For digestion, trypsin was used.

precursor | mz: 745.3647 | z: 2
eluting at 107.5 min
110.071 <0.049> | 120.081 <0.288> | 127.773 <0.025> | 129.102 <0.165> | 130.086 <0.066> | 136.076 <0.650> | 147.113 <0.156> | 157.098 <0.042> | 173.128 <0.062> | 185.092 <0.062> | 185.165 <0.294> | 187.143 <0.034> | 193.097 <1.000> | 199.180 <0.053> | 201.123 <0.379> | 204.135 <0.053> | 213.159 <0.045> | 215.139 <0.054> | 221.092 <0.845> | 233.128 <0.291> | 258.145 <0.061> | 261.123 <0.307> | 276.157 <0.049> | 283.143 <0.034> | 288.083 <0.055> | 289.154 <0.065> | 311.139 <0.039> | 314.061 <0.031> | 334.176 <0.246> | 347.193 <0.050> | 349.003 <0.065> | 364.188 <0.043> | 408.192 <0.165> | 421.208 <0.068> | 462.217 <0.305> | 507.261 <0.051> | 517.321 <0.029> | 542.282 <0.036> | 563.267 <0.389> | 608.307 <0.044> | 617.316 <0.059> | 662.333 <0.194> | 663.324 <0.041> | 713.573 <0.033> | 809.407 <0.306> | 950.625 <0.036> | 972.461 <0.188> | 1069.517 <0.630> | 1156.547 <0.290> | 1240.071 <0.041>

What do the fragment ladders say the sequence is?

The uncharged mass of the precursor at m/z 745.3647 (2+) is 1488.715 Da.

Take water plus a proton (19.018) as the start and read the y series from the C-terminus:
y1 147.113: +128.095 = K
y2 276.157: +129.044 = E
y3 347.193: +71.036 = A
y4 462.217: +115.024 = maybe D
y5 563.267: +101.050 = T
y6 662.333: +99.066 = V
y7 809.407: +147.074 = F
y8 972.461: +163.054 = Y
y9 1069.517: +97.056 = P
y10 1156.547: +87.030 = S
Gap from the last y ion to MH+: 333.18 = an unassigned stretch

The b-ion series, read from the N-terminus, with a start of 1.007 (one proton):
b2 221.092: +220.085 = perhaps G + Y (order unknown)
b3 334.176: +113.084 = L/I
b4 421.208: +87.032 = S

These singly charged ions give only part of the sequence: [220.085]LSPYFVT[115.024]AEK. L = Leu or Ile.

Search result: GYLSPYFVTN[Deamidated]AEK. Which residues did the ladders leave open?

220.085 = GY (calculated 220.085)
115.024 = N[Deamidated] (calculated 115.027)
Calculated mass 1488.714 Da; observed 1488.715 Da.

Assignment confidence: high
Explained peaks:
| m/z | ion |
|---|---|
| 193.097 | a2 |
| 221.092 | b2 |
| 136.076 | immonium Y |
| 1069.517 | y9 |
| 563.267 | y5 |
| 201.123 | internal LS |
| 261.123 | internal PY |
| 809.407 | y7 |
| 462.217 | y4 |
| 233.128 | internal PY-CO |
| 1156.547 | y10 |
| 120.081 | immonium F |
| 334.176 | b3 |
| 662.333 | y6 |
| 972.461 | y8 |
| 129.102 | y1-H2O |
| 408.192 | internal PYF |
| 147.113 | y1 |
| 421.208 | b4 |
| 130.086 | y1-NH3 |
| 173.128 | internal LS-CO |
| 185.092 | internal SP |
| 258.145 | y2-H2O |
| 507.261 | internal PYFV |
| 347.193 | y3 |
| 276.157 | y2 |
| 608.307 | internal PYFVT |
| 364.188 | internal YLS |
| 157.098 | internal SP-CO |
| 663.324 | b6-H2O |
| 311.139 | internal YF |
| 283.143 | internal YF-CO |